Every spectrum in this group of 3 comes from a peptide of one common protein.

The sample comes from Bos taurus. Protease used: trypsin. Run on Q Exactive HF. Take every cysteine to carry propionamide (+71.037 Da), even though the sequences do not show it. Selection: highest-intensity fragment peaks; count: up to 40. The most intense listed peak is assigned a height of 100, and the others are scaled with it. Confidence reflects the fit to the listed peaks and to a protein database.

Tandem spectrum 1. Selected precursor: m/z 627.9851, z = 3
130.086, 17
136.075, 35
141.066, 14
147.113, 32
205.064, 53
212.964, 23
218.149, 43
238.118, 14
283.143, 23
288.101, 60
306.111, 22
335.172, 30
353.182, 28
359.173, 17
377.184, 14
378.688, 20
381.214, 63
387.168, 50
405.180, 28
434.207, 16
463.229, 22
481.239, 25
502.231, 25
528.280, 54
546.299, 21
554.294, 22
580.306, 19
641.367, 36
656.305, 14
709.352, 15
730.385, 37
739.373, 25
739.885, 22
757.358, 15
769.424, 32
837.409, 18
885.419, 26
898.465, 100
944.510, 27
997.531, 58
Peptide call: M[+15.9949]GTVPPGTQVEQLFYAK
Chance of being right: 99%
Runners-up: none
Matched peaks:
898.47  y7+
381.21  y3+
288.10  b3-H2O+
997.53  y8+
528.28  y4+
205.06  b2+
387.17  b4-H2O+
218.15  y2+
730.39  y13-H2O++
641.37  y5+
136.08  imm. Y
147.11  y1+
769.42  y6+
353.18  internal-PPGT
405.18  b4+
885.42  b9+
481.24  internal-PPGTQ
502.23  b5+
306.11  b3+
554.29  y9-H2O++
580.31  internal-PPGTQV
130.09  y1-NH3+
757.36  b8+
656.31  b7+
141.07  b2-CH4SO+
377.18  a4+

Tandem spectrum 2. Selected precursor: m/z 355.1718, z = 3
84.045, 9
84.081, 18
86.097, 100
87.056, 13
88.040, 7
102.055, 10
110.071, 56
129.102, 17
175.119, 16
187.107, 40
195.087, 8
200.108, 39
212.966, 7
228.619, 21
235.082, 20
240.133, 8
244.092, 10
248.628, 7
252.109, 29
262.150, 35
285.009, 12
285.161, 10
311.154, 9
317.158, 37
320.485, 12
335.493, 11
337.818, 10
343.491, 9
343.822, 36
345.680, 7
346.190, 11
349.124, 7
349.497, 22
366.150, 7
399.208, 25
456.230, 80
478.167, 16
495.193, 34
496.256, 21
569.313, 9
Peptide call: NHNEIGHSR
Chance of being right: 99%
Runners-up: none
Matched peaks:
86.10  imm. L/I
456.23  y4+
110.07  imm. H
200.11  y3++
317.16  y8+++
262.15  y2+
495.19  b4+
252.11  b2+
399.21  y3+
349.50  precursor-NH3+++
228.62  y4++
235.08  b2-NH3+
478.17  b4-NH3+
175.12  y1+
87.06  a1+
102.06  imm. E
285.16  y5++
244.09  internal-NE
569.31  y5+
84.05  imm. E-H2O
195.09  internal-GH
349.12  b3-NH3+
366.15  b3+

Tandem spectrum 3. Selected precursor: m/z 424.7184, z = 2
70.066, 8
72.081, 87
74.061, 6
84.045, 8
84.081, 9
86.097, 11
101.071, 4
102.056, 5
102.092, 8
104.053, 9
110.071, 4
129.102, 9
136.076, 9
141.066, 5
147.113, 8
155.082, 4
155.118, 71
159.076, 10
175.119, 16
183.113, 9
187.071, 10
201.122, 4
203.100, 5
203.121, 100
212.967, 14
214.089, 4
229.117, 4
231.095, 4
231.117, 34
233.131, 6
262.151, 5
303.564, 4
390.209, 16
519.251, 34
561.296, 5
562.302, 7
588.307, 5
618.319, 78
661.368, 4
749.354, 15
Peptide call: VMVEQSR
Chance of being right: 99%
Runners-up: none
Matched peaks:
203.12  a2+
72.08  imm. V
618.32  y5+
519.25  y4+
231.12  b2+
390.21  y3+
175.12  y1+
749.35  y6+
104.05  imm. M
84.05  imm. E-H2O
102.06  imm. E
262.15  y2+
201.12  internal-VE-CO
101.07  imm. Q
229.12  internal-VE

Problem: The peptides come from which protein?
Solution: Sideroflexin-2 (SFXN2, Q5EA43).

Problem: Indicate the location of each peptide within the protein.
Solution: VMVEQSR (48-54), MGTVPPGTQVEQLFYAK (55-71), NHNEIGHSR (210-218).

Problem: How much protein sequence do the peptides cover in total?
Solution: That is 33 of 322 residues, so 10%.